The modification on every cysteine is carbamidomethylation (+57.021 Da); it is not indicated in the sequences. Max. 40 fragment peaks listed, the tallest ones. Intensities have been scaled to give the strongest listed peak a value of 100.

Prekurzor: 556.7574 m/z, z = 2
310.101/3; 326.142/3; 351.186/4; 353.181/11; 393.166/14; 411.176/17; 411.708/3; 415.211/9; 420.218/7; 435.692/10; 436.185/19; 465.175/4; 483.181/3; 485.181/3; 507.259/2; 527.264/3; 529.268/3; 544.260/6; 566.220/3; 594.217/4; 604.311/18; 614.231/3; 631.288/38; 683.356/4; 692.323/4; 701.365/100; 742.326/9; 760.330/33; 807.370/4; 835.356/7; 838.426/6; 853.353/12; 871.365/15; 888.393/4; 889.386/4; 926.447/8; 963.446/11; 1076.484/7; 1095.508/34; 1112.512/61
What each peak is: 353.181 (b3); 415.211 (y3); 435.692 (y7-H2O++); 436.185 (y7-NH3++); 483.181 (internal ESEH); 485.181 (internal SEHM); 544.260 (y4); 631.288 (y5); 742.326 (y6-H2O); 760.330 (y6); 835.356 (b7); 871.365 (y7-NH3); 888.393 (y7); 1112.512 (precursor)
Top hit: (pyro)-QIQESEHMK
Estimated confidence: firm, 99%
Molecular formula: C46H73N13O17S; Theoretical neutral mass: 1111.4968 Da; Share of listed intensity explained: 45%; Bonds covered: 6 of 8; From protein: Myosin light chain kinase, smooth muscle (MYLK, Q15746); Taxon: Homo sapiens; Order not fixed by the main ion series: Q1-I2, M8-K9

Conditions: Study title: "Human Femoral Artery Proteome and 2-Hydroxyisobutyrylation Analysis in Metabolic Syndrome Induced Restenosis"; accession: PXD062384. Organism: Homo sapiens. Digested with trypsin. Mass spectrometer: timsTOF Pro. Fragment m/z values are singly charged equivalents where a charge could be assigned, and as recorded otherwise.